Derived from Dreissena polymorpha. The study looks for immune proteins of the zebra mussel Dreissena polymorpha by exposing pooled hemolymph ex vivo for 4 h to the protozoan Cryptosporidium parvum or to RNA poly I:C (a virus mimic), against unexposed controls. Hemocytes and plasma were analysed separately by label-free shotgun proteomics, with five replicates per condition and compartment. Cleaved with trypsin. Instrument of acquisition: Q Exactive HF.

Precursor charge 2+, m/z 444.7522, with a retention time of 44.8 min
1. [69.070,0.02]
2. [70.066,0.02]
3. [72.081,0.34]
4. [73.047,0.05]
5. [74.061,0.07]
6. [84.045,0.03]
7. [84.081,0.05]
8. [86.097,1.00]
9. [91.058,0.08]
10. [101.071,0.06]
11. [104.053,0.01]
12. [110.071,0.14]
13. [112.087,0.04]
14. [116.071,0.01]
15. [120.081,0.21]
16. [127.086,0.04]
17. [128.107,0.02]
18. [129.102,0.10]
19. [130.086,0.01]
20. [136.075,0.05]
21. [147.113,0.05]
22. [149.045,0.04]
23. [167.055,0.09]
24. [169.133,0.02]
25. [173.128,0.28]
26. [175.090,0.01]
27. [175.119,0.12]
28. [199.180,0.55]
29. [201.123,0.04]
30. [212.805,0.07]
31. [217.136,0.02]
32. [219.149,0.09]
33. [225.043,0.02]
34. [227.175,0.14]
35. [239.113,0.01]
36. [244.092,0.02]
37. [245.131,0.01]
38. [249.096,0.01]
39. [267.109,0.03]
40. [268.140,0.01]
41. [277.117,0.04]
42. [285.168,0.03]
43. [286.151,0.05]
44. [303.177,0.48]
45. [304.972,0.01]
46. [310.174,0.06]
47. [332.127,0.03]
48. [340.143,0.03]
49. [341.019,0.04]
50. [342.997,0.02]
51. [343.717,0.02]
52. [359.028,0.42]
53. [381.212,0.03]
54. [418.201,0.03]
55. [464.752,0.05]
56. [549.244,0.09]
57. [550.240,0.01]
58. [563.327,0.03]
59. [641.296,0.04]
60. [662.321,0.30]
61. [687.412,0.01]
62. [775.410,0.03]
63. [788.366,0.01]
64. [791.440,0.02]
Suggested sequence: IILMDQR
Posterior probability: 99%
Mods: none; Elemental formula: C38H69N11O11S; Calculated mass: 887.4899 Da; Cleavages seen: 6 of 6; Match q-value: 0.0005; Protein: Proline iminopeptidase (DPMN_057837, A0A9D4HFD0); Location: 93-99; Organism: Dreissena polymorpha; Observed mass: 887.490 Da; Order not fixed by the main ion series: none
Fragment ions: imm Q-NH3 84.045, imm L/I 86.097, imm Q 101.071, imm M 104.053, imm R-NH3 112.087, y1 175.119, a2 199.180, LM-CO internal 217.136, b2 227.175, DQ internal 244.092, LM internal 245.131, y2-H2O 285.168, y2-NH3 286.151, y2 303.177, y3 418.201, y4 549.244, y5 662.321, y6 775.410